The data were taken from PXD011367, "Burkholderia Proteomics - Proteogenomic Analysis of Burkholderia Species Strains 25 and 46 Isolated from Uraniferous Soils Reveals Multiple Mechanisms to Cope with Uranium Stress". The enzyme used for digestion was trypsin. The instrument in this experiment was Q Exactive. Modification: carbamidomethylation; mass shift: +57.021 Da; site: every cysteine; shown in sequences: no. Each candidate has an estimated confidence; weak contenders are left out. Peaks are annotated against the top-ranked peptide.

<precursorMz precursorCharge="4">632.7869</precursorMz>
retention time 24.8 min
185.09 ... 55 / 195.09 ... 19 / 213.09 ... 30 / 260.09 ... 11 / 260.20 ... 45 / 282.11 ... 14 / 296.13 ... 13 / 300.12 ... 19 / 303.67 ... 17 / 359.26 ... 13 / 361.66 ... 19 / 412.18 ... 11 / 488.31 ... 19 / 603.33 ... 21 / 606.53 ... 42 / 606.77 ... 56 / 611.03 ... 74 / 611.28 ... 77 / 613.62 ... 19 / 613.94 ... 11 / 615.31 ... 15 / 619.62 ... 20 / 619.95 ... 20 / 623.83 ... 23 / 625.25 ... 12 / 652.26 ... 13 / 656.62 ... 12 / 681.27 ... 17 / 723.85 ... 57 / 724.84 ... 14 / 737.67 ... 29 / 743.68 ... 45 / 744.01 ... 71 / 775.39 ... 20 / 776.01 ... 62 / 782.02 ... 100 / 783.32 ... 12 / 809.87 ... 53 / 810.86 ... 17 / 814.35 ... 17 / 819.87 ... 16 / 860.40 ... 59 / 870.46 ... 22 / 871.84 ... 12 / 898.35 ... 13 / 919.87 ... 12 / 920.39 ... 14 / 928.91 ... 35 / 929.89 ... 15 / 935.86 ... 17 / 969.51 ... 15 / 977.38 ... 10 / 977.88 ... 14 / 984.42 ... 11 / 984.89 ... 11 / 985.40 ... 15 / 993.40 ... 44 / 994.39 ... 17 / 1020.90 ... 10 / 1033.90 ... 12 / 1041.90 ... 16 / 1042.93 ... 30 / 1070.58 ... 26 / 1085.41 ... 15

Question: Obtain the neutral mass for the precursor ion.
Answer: 2527.118 Da, the result of (m/z minus 1.00728) times 4.

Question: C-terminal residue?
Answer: The residue is lysine (K).

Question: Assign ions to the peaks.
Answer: 782.02 -> y23^3+, 611.28 -> y24^4+ isotope, 611.03 -> y24^4+, 744.01 -> y22^3+ isotope, 860.40 -> y17^2+, 723.85 -> y14^2+, 185.09 -> b2, 809.87 -> y16^2+, 743.68 -> y22^3+, 260.20 -> y2, 928.91 -> y18^2+, 603.33 -> y5, 619.62 -> y18^3+, 775.39 -> y7, 488.31 -> y4, 300.12 -> b3, 810.86 -> b17-18^2+, 819.87 -> b17^2+, 1085.41 -> b22^2+, 282.11 -> b3-18, 359.26 -> y3, 260.09 -> DGS internal, 1020.90 -> b21^2+

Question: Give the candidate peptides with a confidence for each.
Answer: {"SPDGSVEHTGDNRTGAGDGDDEVIK": "almost certain"}